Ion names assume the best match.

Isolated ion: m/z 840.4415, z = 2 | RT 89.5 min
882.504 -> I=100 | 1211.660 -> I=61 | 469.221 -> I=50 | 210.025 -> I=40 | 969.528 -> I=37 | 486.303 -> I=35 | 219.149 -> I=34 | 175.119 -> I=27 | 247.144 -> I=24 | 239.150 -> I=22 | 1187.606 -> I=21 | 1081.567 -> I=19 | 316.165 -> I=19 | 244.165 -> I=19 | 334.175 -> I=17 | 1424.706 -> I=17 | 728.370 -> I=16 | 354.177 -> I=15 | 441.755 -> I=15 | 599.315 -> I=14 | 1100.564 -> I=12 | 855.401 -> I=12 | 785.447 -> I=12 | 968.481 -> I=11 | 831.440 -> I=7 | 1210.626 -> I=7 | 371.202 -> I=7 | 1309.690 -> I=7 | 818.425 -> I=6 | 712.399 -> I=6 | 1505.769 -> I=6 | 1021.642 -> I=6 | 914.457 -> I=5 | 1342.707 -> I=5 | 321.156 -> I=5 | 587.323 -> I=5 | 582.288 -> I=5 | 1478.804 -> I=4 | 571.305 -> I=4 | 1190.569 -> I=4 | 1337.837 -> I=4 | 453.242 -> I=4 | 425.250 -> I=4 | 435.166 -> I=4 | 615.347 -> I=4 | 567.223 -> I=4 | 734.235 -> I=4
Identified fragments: y1+ = 175.119, b2-NH3+ = 239.150, y2-NH3+ = 321.156, b3-NH3+ = 354.177, b3+ = 371.202, b4-NH3+ = 453.242, y3+ = 469.221, y4-NH3+ = 567.223, b5-NH3+ = 582.288, b5+ = 599.315, b6+ = 712.399, p-H2O++ = 831.440, y7+ = 855.401, y8+ = 968.481, y9+ = 1081.567, y10+ = 1210.626, b11+ = 1211.660, y11+ = 1309.690, b12+ = 1342.707, y12+ = 1424.706, b13+ = 1505.769
What it could be:
1) VRDVEILTGLDMYR [0.99]
PTMs: none; Formula: C73H122N20O23S; Precursor error: -1.7 ppm; Share of listed intensity explained: 40%; Bonds covered: 9 of 13; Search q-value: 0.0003; Order taken from the database: V1-R2, T8-D11

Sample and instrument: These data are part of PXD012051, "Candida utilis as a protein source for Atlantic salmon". The sample analysed here came from Salmo salar. Plasma diluted to 40 µg protein, in-solution trypsin digestion, ZipTip C18 cleanup; nanoLC on 50 cm Acclaim PepMap C18 coupled to Q Exactive, DDA top-10 HCD, label-free MS1 quantification with MaxQuant. Sample conditions: material: blood plasma. Protease used: trypsin. Measurements were performed with Q Exactive as the instrument.